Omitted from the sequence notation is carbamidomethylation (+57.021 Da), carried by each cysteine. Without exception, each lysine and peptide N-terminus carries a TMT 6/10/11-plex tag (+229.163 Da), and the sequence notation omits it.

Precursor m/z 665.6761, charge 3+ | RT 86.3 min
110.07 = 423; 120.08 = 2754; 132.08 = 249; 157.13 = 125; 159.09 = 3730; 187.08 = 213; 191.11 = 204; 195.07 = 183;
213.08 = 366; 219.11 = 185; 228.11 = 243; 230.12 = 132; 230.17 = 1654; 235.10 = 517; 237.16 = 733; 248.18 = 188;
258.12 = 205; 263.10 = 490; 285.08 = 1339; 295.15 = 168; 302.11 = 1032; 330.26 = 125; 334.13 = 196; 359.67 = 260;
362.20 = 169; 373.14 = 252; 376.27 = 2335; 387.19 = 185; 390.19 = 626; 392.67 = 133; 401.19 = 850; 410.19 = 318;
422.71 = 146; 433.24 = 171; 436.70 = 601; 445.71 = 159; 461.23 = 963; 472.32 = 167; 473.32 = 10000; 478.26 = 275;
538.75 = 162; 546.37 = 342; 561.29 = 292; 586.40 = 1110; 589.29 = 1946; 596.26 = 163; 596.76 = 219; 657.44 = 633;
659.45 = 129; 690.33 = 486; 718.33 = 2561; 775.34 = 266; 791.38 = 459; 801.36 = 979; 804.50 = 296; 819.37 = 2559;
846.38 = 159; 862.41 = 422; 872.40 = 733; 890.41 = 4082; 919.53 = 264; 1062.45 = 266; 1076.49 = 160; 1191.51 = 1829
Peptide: CAQETAWDFALPK
Reliability: 0.99
Mods: only the fixed ones
Chemical formula: C85[13C]8H141N19[15N]2O25S
Calculated mass: 1994.0337 Da
Matched intensity: 84%
Bond coverage: 12 of 12
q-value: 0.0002
Observed mass: 1994.006 Da
Order taken from the database: none
Identified fragments:
110.07 = 423 unassigned; 120.08 = 2754 immonium F; 132.08 = 249 unassigned; 157.13 = 125 unassigned; 159.09 = 3730 immonium W; 187.08 = 213 unassigned; 191.11 = 204 internal FA-CO; 195.07 = 183 unassigned;
213.08 = 366 unassigned; 219.11 = 185 internal FA; 228.11 = 243 unassigned; 230.12 = 132 internal AW-CO; 230.17 = 1654 cleaved tag; 235.10 = 517 internal DF-CO; 237.16 = 733 y2^2; 248.18 = 188 unassigned;
258.12 = 205 internal AW; 263.10 = 490 internal DF; 285.08 = 1339 unassigned; 295.15 = 168 unassigned; 302.11 = 1032 internal WD; 330.26 = 125 unassigned; 334.13 = 196 internal DFA; 359.67 = 260 unassigned;
362.20 = 169 a1; 373.14 = 252 internal AWD; 376.27 = 2335 y1; 387.19 = 185 unassigned; 390.19 = 626 b1; 392.67 = 133 unassigned; 401.19 = 850 unassigned; 410.19 = 318 unassigned;
422.71 = 146 unassigned; 433.24 = 171 a2; 436.70 = 601 unassigned; 445.71 = 159 unassigned; 461.23 = 963 b2; 472.32 = 167 unassigned; 473.32 = 10000 y2; 478.26 = 275 unassigned;
538.75 = 162 unassigned; 546.37 = 342 unassigned; 561.29 = 292 a3; 586.40 = 1110 y3; 589.29 = 1946 b3; 596.26 = 163 unassigned; 596.76 = 219 unassigned; 657.44 = 633 y4;
659.45 = 129 unassigned; 690.33 = 486 a4; 718.33 = 2561 b4; 775.34 = 266 unassigned; 791.38 = 459 a5; 801.36 = 979 b5-H2O; 804.50 = 296 y5; 819.37 = 2559 b5;
846.38 = 159 unassigned; 862.41 = 422 a6; 872.40 = 733 b6-H2O; 890.41 = 4082 b6; 919.53 = 264 y6; 1062.45 = 266 unassigned; 1076.49 = 160 b7; 1191.51 = 1829 b8

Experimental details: In terms of species, the sample is from Mus musculus. Striatal proteins digested on S-Trap with trypsin/LysC, TMT 11-plex labelled, pooled, high-pH reversed-phase fractionated into 24 fractions; nanoLC on C18 with Orbitrap Exploris 240 plus FAIMS Pro (CV -45/-60), HCD MS/MS. The proteins underwent trypsin digestion. Acquisition details: instrument Orbitrap Exploris 240, fragmentation HCD.